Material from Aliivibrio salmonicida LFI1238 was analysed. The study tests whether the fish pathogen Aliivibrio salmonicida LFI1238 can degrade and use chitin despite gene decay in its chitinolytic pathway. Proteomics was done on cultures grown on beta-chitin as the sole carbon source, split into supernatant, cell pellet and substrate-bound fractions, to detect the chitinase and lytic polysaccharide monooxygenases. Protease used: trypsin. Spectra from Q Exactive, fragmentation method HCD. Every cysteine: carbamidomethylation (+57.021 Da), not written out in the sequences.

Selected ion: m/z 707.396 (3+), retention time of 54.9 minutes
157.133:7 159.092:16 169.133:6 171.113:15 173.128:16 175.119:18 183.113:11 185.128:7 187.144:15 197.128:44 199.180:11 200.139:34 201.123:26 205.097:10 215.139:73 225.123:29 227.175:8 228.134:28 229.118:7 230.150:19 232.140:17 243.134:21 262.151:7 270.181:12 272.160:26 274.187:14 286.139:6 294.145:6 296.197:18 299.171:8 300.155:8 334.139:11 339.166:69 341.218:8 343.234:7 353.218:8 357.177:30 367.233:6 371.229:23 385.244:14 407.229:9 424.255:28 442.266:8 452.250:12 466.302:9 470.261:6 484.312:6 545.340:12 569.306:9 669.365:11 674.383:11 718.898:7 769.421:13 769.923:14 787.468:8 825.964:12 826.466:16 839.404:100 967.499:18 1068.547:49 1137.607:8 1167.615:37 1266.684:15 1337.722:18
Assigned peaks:
  175.119 y1
  232.140 y2
  839.404 y7
  967.499 y8
  1068.547 y9
  1167.615 y10
  1266.684 y11
  1337.722 y12
  669.365 y12++
  718.898 y13++
  769.421 y14++
  825.964 y15++
  243.134 b2
  357.177 b3
  470.261 b4
  225.123 b2-H2O
  339.166 b3-H2O
  452.250 b4-H2O
  215.139 a2
  442.266 a4
  171.113 internal VA
  173.128 internal TV-CO
  183.113 internal TV-H2O
  199.180 internal IL-CO
  200.139 internal LN-CO
  201.123 internal TV
  227.175 internal IL
  228.134 internal LN
  230.150 internal TK
  270.181 internal VAV
  272.160 internal TVA
  334.139 internal FEG
  341.218 internal LNI
  371.229 internal TVAV
  385.244 internal LTVA
  769.923 y14++ iso1
  826.466 y15++ iso1
Matches:
  ELNILTVAVVTKPFSFEGR (prob. 99%)
Mods: none
Formula: C98H158N24O28
Intensity explained: 74%
Cleavages seen: 13 of 18
Organism: Aliivibrio salmonicida
Stretches of unproven order: E1-L2, P13-E17